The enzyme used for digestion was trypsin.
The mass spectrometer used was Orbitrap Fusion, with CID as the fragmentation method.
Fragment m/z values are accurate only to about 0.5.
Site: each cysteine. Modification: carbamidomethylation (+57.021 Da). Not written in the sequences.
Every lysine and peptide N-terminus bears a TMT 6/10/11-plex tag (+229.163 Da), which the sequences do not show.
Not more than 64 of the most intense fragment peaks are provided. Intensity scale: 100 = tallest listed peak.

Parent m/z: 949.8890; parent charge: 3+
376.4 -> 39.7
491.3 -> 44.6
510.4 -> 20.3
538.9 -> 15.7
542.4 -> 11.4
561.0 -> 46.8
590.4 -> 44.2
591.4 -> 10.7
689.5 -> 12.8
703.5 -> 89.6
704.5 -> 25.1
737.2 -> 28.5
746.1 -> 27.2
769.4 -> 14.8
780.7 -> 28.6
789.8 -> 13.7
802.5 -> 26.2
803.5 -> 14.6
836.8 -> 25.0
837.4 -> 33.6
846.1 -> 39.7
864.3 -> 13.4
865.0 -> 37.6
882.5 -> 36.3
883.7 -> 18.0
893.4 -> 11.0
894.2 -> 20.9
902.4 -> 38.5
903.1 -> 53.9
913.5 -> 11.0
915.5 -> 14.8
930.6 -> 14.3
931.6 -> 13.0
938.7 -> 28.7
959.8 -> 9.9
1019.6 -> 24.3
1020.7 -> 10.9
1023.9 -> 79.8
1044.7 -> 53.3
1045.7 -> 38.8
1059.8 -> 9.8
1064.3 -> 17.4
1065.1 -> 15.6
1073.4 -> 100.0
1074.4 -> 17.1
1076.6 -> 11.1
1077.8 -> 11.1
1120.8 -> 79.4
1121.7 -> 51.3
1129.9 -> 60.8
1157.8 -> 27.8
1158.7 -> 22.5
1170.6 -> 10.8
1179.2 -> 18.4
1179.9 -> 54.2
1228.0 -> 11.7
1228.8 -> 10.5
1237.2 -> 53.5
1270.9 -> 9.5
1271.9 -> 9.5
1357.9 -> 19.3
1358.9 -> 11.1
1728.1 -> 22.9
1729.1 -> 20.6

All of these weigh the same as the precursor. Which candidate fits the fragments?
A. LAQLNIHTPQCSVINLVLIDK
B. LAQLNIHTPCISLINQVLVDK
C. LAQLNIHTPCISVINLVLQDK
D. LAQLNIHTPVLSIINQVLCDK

B fits best. Counting the matched b and y ions gives 16 for A, 30 for B, 18 for C and 13 for D.

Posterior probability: 0.99
Annotation:
376.4,y1
491.3,y2
590.4,y3
703.5,y4
802.5,y5
930.6,y6
1044.7,y7
1157.8,y8
1270.9,y9
1357.9,y10
1728.1,y13
865.0,y13++
915.5,y14++
542.4,b3
769.4,b5
882.5,b6
1019.6,b7
510.4,b7++
1120.8,b8
561.0,b8++
689.5,b10++
746.1,b11++
789.8,b12++
846.1,b13++
902.4,b14++
959.8,b15++
1023.9,b16++
1073.4,b17++
1129.9,b18++
1179.2,b19++
737.2,b11-H2O++
780.7,b12-H2O++
1064.3,b17-H2O++
1228.0,b20-H2O++
591.4,y3 isotope
704.5,y4 isotope
803.5,y5 isotope
883.7,b6 isotope
1020.7,b7 isotope
1045.7,y7 isotope
1121.7,b8 isotope
1158.7,y8 isotope
1271.9,y9 isotope
1358.9,y10 isotope
1729.1,y13 isotope